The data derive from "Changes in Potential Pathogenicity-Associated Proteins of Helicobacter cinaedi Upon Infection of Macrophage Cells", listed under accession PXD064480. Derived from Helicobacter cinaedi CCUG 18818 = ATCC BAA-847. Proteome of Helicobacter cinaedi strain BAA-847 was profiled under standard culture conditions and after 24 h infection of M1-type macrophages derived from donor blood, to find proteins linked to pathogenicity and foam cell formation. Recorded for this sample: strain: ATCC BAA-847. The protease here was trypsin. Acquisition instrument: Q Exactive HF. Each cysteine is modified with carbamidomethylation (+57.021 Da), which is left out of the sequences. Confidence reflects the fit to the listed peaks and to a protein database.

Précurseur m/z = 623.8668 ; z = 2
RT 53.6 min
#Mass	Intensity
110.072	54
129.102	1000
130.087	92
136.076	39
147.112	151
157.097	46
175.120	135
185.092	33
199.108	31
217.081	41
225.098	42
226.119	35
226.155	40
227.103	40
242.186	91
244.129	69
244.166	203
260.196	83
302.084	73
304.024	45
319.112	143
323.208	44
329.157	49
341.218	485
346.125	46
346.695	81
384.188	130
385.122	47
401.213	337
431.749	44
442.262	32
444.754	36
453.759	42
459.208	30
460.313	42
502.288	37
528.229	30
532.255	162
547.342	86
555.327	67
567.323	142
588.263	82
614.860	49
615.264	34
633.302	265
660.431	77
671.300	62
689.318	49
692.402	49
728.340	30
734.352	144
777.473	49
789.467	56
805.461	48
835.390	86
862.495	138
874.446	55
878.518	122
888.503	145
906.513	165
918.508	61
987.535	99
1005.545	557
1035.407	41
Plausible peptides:
1. IKSEEISSIIK, 99%
Modifications: none; Bonds covered: 10 of 10; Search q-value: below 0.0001; From protein: ATP synthase subunit alpha (atpA, A0AAI8MN17); Species: Helicobacter cinaedi; Observed mass: 1245.719 Da
Explained peaks: {"y1": 147.112, "y2": 260.196, "y4": 460.313, "y5": 547.342, "y6": 660.431, "y7": 789.467, "y8": 918.508, "y9": 1005.545, "y10 2+": 567.323, "b2": 242.186, "b8": 874.446, "b9": 987.535, "y1-H2O": 129.102, "y1-NH3": 130.087, "parent-H2O 2+": 614.860, "int(SEE)": 346.125, "int(SEEI)": 459.208}